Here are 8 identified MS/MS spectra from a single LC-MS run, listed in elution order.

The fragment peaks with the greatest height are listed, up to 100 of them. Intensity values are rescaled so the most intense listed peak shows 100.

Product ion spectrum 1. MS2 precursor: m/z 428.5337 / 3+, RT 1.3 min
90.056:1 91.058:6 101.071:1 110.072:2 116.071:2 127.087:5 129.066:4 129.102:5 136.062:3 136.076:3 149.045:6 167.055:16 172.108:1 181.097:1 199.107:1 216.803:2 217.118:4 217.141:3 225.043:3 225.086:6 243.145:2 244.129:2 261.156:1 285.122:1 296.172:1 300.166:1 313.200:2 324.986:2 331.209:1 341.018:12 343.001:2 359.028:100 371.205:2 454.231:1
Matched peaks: 101.071 imm. Q | 129.102 y1-H2O | 136.076 imm. Y | 199.107 y3++ | 243.145 b2 | 454.231 y4
Proposed sequence: NKEQSQDGSYK, probable
Modifications: none
Theoretical neutral mass: 1282.5790 Da
Precursor neutral mass: 1282.579 Da

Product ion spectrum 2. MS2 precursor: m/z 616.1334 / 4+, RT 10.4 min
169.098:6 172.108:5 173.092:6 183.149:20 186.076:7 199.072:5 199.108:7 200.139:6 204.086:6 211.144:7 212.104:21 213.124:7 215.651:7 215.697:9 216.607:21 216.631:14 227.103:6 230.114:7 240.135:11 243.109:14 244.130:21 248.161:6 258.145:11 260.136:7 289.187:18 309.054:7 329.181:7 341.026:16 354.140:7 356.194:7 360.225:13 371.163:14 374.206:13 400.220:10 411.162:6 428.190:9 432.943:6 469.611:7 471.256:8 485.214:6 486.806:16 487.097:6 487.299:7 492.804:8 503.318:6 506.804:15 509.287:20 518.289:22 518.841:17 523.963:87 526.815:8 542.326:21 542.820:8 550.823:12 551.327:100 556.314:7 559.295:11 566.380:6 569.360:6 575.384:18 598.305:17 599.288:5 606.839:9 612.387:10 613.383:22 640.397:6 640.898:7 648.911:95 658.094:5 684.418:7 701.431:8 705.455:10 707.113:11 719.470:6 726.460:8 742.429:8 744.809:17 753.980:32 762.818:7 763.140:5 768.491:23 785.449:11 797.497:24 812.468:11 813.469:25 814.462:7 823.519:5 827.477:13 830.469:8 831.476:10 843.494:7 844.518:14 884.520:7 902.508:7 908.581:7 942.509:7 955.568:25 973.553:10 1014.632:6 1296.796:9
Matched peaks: 212.104 b3-H2O | 230.114 b3 | 432.943 y12+++ | 526.815 b10++ | 612.387 b6 | 640.397 y12-NH3++ | 640.898 y12-NH3++ isotope | 648.911 y12++ | 705.455 y13++ | 707.113 y19+++ | 744.809 y20+++ | 753.980 y14++ | 768.491 y21+++ | 797.497 y22+++ | 827.477 b8 | 955.568 b9 | 1014.632 y9
Proposed sequence: ASAILRSQKPLPGKKARAAKKLE, probable
Modifications: none
Theoretical neutral mass: 2460.5016 Da
Precursor neutral mass: 2460.504 Da

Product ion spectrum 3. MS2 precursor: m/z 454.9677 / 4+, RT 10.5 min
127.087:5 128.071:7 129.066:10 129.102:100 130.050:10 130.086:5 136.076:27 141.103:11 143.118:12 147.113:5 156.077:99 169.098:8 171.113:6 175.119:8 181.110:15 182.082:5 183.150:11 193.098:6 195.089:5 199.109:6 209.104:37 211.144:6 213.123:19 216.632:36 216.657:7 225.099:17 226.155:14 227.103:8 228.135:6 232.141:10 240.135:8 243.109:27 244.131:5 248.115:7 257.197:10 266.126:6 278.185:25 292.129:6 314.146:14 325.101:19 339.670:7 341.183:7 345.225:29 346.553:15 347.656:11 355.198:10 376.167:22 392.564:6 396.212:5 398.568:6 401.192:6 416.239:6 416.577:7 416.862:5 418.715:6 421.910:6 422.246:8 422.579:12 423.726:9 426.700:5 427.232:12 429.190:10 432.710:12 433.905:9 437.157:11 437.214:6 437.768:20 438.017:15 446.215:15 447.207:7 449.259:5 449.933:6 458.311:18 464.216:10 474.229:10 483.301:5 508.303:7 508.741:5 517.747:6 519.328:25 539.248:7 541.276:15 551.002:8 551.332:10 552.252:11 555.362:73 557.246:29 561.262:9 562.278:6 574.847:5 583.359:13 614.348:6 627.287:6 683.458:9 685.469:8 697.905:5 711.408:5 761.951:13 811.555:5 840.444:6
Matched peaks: 136.076 imm. Y | 156.077 y1 | 181.110 a2 | 209.104 b2 | 225.099 y2-H2O | 243.109 y2 | 248.115 b3-H2O | 266.126 b3 | 292.129 AGY internal | 314.146 y3 | 339.670 y6++ | 347.656 b6++ | 376.167 b7++ | 401.192 a4 | 426.700 y8++ | 427.232 y4 | 429.190 b4 | 432.710 b8++ | 464.216 b13+++ | 474.229 b9-H2O++ | 517.747 b10-H2O++ | 541.276 y5 | 557.246 b5 | 561.262 b11-H2O++ | 562.278 y11++
Proposed sequence: HAGYQHGLTSSHNLASH, secure
Modifications: none
Theoretical neutral mass: 1815.8401 Da
Precursor neutral mass: 1815.842 Da
Probably co-isolated: APKKVEEPEKKPLIGR, 4+, precursor 455.53. Ions: 169.098 b2 | 175.119 y1 | 232.141 y2 | 345.225 y3 | 458.311 y4 | 555.362 y5 | 683.458 y6 | 811.555 y7

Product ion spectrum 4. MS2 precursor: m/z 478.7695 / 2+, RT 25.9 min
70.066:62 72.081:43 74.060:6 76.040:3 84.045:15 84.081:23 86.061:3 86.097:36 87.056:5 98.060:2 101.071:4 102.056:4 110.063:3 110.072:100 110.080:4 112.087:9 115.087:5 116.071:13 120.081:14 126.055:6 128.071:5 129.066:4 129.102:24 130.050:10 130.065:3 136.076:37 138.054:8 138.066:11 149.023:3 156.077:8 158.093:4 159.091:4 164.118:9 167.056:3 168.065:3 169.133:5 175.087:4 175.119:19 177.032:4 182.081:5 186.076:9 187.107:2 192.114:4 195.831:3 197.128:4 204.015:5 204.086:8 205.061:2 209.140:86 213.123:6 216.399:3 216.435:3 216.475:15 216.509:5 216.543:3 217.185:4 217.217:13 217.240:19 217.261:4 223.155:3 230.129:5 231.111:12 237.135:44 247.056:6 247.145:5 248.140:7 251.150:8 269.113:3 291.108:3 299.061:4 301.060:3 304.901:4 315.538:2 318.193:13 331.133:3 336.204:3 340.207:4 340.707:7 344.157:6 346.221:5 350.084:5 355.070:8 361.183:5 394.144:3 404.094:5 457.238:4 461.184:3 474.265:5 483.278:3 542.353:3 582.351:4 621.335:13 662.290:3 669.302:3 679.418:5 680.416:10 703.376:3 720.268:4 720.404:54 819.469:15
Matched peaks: 72.081 imm. V | 84.045 imm. E-H2O | 86.097 imm. L/I | 102.056 imm. E | 110.072 imm. H | 112.087 imm. R-NH3 | 120.081 imm. F | 158.093 y1-NH3 | 175.119 y1 | 209.140 a2 | 237.135 b2 | 247.145 VF internal | 318.193 b3-H2O | 336.204 b3 | 344.157 y3-NH3 | 361.183 y3 | 457.238 y4-NH3 | 474.265 y4 | 621.335 y5 | 703.376 y6-NH3 | 720.404 y6 | 819.469 y7
Proposed sequence: HVVFIGER, secure
Modifications: none
Theoretical neutral mass: 955.5240 Da
Precursor neutral mass: 955.524 Da

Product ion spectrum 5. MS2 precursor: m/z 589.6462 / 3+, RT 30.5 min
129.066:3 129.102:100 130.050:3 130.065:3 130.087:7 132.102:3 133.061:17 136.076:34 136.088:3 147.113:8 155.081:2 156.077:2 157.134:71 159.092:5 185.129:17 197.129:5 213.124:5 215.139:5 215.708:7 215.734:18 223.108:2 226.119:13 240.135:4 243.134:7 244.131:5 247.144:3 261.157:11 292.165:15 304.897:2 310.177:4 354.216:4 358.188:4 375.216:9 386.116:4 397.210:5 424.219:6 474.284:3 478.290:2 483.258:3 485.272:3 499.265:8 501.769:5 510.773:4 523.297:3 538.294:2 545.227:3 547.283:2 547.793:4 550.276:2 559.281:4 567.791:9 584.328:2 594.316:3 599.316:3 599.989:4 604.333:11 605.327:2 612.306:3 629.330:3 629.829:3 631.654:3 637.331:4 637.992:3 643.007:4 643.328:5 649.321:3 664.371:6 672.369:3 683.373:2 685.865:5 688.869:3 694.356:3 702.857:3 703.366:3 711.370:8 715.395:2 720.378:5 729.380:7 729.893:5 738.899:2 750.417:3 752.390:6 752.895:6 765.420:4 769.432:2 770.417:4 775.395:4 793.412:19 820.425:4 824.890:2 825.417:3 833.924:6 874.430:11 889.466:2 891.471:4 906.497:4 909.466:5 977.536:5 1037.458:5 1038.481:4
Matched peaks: 129.102 y1-H2O | 130.087 y1-NH3 | 136.076 imm. Y | 147.113 y1 | 292.165 y2-H2O | 310.177 y2 | 397.210 y3 | 499.265 b8++ | 547.793 b9++ | 604.333 b10++ | 685.865 b11++ | 720.378 b12-H2O++ | 729.380 b12++ | 752.390 y6-H2O | 770.417 y6
Proposed sequence: RRVYTASYPIYSYK, probable
Modifications: none
Theoretical neutral mass: 1765.9152 Da
Precursor neutral mass: 1765.917 Da

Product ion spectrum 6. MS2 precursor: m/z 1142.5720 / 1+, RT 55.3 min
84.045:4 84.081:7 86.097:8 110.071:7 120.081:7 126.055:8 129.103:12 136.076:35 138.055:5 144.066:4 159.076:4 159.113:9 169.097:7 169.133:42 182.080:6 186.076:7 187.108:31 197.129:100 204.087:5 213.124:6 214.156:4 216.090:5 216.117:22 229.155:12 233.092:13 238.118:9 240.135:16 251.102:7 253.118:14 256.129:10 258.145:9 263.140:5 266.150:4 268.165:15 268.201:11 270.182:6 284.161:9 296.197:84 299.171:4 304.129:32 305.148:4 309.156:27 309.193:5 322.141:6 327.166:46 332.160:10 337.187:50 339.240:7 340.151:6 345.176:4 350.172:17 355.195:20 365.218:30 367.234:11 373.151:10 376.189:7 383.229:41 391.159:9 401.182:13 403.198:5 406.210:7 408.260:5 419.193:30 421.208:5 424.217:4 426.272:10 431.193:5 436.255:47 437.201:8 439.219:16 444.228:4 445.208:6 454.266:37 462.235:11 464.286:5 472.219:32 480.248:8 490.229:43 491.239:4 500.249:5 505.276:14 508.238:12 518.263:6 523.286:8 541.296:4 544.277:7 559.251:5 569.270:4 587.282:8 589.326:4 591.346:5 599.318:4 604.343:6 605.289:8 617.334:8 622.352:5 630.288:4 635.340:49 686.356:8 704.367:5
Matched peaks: 136.076 imm. Y | 159.113 a2 | 182.080 y1 | 187.108 b2 | 238.118 SAP-H2O internal | 240.135 VSA-H2O internal | 253.118 y2 | 256.129 SAP internal | 258.145 VSA internal | 268.165 APV internal | 296.197 PVV internal | 322.141 y3-H2O | 340.151 y3 | 350.172 b3 | 355.195 SAPV internal | 367.234 APVV internal | 383.229 PVVS internal | 419.193 YSAP internal | 421.208 y4-H2O | 437.201 b4 | 439.219 y4 | 454.266 PVVSA internal | 480.248 a5 | 490.229 b5-H2O | 508.238 b5 | 587.282 b6-H2O | 605.289 b6 | 617.334 y6-H2O | 635.340 y6 | 686.356 b7-H2O | 704.367 b7
Proposed sequence: SVYSAPVVSAY, secure
Modifications: none
Theoretical neutral mass: 1141.5655 Da
Precursor neutral mass: 1141.565 Da

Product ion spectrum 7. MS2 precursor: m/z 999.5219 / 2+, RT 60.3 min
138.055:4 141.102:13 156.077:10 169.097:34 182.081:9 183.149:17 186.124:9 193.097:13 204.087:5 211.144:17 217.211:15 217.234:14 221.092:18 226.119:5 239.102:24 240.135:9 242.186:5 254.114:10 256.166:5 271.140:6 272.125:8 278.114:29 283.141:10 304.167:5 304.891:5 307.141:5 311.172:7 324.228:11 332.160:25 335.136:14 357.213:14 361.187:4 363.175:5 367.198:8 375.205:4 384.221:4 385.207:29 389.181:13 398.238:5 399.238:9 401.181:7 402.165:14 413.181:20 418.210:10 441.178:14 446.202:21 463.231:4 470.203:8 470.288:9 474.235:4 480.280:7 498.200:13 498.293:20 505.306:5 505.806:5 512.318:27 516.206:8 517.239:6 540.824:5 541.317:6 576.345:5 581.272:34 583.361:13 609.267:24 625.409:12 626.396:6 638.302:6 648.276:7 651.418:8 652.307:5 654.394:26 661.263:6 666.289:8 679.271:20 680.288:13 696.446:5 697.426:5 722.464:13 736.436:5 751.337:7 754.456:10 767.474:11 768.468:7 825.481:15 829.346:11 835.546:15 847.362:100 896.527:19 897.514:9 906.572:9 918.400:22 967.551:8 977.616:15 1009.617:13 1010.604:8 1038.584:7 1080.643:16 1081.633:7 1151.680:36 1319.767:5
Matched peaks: 182.081 y1 | 221.092 y2-H2O | 239.102 y2 | 240.135 AAP internal | 254.114 b3-H2O | 256.166 AAI internal | 271.140 QAA internal | 272.125 b3 | 278.114 YGG internal | 311.172 AAPA internal | 324.228 PII internal | 332.160 PAY internal | 335.136 GGYG internal | 357.213 a4 | 367.198 b4-H2O | 385.207 b4 | 389.181 PAYG internal | 399.238 KQAA internal | 402.165 y3 | 441.178 y4-H2O | 446.202 PAYGG internal | 480.280 b5-H2O | 498.293 b5 | 505.306 b10++ | 505.806 b10++ isotope | 516.206 y5 | 540.824 b11++ | 576.345 b12++ | 609.267 PAYGGY internal | 626.396 b6 | 651.418 PIIKQA internal | 679.271 y6 | 736.436 b7-H2O | 754.456 b7 | 825.481 b8 | 847.362 y8 | 896.527 b9 | 918.400 y9 | 1009.617 b10 | 1080.643 b11 | 1151.680 b12 | 1319.767 b14
Proposed sequence: SSPIIKQAAIAAPAYGGYGY, secure
Modifications: none
Theoretical neutral mass: 1997.0258 Da
Precursor neutral mass: 1997.029 Da

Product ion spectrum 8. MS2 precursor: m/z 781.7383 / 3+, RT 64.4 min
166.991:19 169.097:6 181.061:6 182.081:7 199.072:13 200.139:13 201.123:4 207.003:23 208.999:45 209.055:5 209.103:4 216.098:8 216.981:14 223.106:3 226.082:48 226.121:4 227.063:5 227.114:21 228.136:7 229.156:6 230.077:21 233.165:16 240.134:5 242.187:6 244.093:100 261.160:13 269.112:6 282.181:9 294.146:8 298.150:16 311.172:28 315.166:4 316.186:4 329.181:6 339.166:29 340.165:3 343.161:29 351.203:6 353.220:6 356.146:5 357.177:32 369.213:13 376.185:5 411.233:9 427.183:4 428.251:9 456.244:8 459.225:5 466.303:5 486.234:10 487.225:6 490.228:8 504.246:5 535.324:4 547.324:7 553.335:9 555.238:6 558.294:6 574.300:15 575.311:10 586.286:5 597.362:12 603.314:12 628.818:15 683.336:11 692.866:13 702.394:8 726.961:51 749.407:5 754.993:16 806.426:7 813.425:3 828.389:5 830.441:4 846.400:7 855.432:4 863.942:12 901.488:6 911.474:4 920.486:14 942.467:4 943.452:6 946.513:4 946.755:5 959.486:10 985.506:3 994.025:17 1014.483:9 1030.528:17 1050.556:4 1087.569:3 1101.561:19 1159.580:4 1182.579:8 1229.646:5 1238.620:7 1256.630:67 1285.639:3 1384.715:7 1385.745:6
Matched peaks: 200.139 NI-CO internal | 209.103 y2-H2O | 216.098 a2 | 226.082 b2-H2O | 227.063 b2-NH3 | 227.114 y2 | 228.136 NI internal | 230.077 DN internal | 233.165 IF-CO internal | 242.187 LK internal | 244.093 b2 | 261.160 IF internal | 298.150 y3 | 329.181 a3 | 339.166 b3-H2O | 343.161 LDN internal | 356.146 PEE internal | 357.177 b3 | 376.185 FLD internal | 411.233 y4 | 427.183 PEEA internal | 456.244 LDNL internal | 486.234 b4-H2O | 487.225 b4-NH3 | 490.228 FLDN internal | 504.246 b4 | 555.238 PEEAQ internal | 574.300 y5 | 628.818 y11++ | 683.336 PEEAQK internal | 692.866 y12++ | 702.394 y6 | 749.407 y13++ | 806.426 y14++ | 813.425 y7-NH3 | 828.389 b7-H2O | 830.441 y7 | 846.400 b7 | 855.432 y15-NH3++ | 863.942 y15++ | 901.488 y8 | 911.474 y16-H2O++ | 920.486 y16++ | 942.467 b8-NH3 | 959.486 b8 | 985.506 y17-NH3++ | 994.025 y17++ | 1030.528 y9 | 1050.556 y18++ | 1087.569 b9 | 1159.580 y10 | 1238.620 y11-H2O | 1256.630 y11 | 1384.715 y12
Proposed sequence: ENIFLDNLKPEEAQKYLAAH, secure
Modifications: none
Theoretical neutral mass: 2342.1907 Da
Precursor neutral mass: 2342.193 Da

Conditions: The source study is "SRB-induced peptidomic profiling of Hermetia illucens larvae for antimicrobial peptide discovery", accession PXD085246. The sample was taken from Hermetia illucens. Conditions of this sample: material: whole larvae; time: fifth-instar larvae, 24 h after challenge; treatment: untreated control; extract: 8 M urea lysate, ultrafiltration filtrate (peptides). Digestion: none; peptides measured without protease treatment. Setup: Q Exactive HF-X, HCD.